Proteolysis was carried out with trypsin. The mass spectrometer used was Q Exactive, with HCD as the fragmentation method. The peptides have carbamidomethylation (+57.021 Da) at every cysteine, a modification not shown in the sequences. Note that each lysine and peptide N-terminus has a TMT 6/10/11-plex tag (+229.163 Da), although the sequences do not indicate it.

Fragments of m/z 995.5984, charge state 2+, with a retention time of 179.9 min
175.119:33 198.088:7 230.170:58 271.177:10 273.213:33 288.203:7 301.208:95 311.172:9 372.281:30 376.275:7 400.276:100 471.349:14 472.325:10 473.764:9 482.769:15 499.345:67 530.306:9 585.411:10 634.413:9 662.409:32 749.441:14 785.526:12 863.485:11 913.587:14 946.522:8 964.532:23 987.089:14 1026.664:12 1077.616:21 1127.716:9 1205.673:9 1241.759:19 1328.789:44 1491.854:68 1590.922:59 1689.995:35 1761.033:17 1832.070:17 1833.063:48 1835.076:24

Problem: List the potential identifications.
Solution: AVVYSNTIQSIIAIIR
Confidence in the match: very strong

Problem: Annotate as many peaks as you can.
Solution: y1+ = 175.119, intact tag = 230.170, y2-NH3+ = 271.177, a1+ = 273.213, y2+ = 288.203, b1+ = 301.208, a2+ = 372.281, b2+ = 400.276, a3+ = 471.349, y4+ = 472.325, b3+ = 499.345, y5+ = 585.411, a4+ = 634.413, b4+ = 662.409, b5+ = 749.441, y7+ = 785.526, b6+ = 863.485, y8+ = 913.587, b7-H2O+ = 946.522, b7+ = 964.532, prec-NH3++ = 987.089, y9+ = 1026.664, b8+ = 1077.616, y10+ = 1127.716, b9+ = 1205.673, y11+ = 1241.759, y12+ = 1328.789, y13+ = 1491.854, y14+ = 1590.922, y15+ = 1689.995

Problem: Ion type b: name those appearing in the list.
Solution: b1, b2, b3, b4, b5, b6, b7, b8 and b9.

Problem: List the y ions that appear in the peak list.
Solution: y1, y2, y4, y5, y7, y8, y9, y10, y11, y12, y13, y14 and y15.